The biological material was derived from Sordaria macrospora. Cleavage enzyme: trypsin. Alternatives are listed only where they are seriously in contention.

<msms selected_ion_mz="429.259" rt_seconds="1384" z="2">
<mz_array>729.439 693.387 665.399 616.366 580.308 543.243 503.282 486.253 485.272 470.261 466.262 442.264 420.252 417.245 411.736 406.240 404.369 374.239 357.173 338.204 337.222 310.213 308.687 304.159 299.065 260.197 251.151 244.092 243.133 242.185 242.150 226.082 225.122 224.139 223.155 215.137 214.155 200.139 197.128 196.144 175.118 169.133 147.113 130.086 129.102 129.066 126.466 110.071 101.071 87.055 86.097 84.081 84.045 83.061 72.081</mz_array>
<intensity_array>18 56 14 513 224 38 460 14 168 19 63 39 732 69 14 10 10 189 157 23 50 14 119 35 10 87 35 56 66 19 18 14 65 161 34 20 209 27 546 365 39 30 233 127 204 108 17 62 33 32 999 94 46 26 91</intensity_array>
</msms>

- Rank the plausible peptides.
  1. QIIENLK - very strong, 99%

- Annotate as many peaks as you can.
  - immonium E-H2O, 84.045
- immonium K-NH3, 84.081
- immonium L/I, 86.097
- immonium N, 87.055
- a1, 101.071
- y1-H2O, 129.102
- y1-NH3, 130.086
- y1, 147.113
- a2, 214.155
- internal IE-CO, 215.137
- b2-H2O, 224.139
- b2-NH3, 225.122
- internal EN-H2O, 226.082
- b2, 242.150
- y2-H2O, 242.185
- internal IE, 243.133
- internal EN, 244.092
- y2, 260.197
- y5++, 308.687
- b3-H2O, 337.222
- b3-NH3, 338.204
- y3, 374.239
- prec-H2O++, 420.252
- b4-H2O, 466.262
- internal IIEN, 470.261
- y4-H2O, 485.272
- y4-NH3, 486.253
- y4, 503.282
- b5-H2O, 580.308
- y5, 616.366
- b6-H2O, 693.387

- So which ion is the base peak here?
  The annotation at m/z 86.097 is immonium L/I, which stands for the immonium ion of leucine or isoleucine.